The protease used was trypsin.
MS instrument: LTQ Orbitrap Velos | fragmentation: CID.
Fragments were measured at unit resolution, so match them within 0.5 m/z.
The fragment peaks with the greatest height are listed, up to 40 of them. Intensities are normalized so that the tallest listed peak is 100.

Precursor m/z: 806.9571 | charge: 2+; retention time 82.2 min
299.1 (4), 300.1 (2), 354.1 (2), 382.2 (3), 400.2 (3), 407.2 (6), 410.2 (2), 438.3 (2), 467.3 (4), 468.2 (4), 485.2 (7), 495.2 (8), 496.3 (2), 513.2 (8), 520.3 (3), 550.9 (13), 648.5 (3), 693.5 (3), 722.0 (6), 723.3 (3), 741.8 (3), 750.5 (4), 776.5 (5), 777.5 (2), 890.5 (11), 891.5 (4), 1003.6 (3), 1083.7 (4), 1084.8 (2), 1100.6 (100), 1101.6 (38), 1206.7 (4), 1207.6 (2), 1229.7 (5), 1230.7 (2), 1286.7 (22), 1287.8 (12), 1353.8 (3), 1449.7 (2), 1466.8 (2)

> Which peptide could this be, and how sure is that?
IGGVGEPLNQQLFLK - secure, 99%

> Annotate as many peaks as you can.
1100.6 [y9] | 1101.6 [y9 M+1] | 1286.7 [y11] | 550.9 [y9^2+] | 1287.8 [y11 M+1] | 890.5 [y7] | 513.2 [b6] | 495.2 [b6-H2O] | 485.2 [a6] | 407.2 [y3] | 722.0 [y13^2+] | 1229.7 [y10] | 776.5 [y6] | 1206.7 [b12] | 1083.7 [y9-NH3] | 750.5 [y14^2+] | 299.1 [a4] | 891.5 [y7 M+1] | 648.5 [y5] | 723.3 [b8] | 520.3 [y4] | 1003.6 [y8] | 1353.8 [b13] | 693.5 [y12^2+] | 1466.8 [b14] | 1449.7 [b14-NH3] | 777.5 [y6 M+1] | 1230.7 [y10 M+1] | 1084.8 [y9-NH3 M+1] | 1207.6 [b12 M+1] | 496.3 [b6-H2O M+1]

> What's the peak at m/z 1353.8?
You are looking at b13 at m/z 1353.8, which corresponds to the first 13 residues (IGGVGEPLNQQLF), charge 1+.